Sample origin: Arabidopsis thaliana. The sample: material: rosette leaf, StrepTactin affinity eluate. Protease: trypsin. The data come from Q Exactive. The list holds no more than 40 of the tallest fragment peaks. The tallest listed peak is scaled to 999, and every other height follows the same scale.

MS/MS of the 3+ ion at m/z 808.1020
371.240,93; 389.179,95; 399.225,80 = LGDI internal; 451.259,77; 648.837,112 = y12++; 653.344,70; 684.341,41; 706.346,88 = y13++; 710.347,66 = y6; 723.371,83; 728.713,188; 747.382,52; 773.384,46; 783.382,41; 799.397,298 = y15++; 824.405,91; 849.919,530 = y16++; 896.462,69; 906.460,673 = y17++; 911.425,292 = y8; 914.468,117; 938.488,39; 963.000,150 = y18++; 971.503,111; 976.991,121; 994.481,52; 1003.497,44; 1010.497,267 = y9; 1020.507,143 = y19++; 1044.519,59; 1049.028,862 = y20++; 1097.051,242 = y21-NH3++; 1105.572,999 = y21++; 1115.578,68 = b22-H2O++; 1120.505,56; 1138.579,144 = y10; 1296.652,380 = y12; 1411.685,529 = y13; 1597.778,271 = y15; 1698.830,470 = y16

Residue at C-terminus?
The residue is arginine (R).

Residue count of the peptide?
Peptide length = 23 residues.

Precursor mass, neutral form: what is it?
2421.284 Da. Working: subtract the proton mass 1.00728 from the m/z, then multiply by 3.

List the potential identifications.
{"LVLGDIITSVN(deam)GTKVSNGSDLYR": "very high, 99%"}

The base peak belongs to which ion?
m/z 1105.572 corresponds to y21++, i.e. the last 21 residues (LGDIITSVNGTKVSNGSDLYR), charge 2+.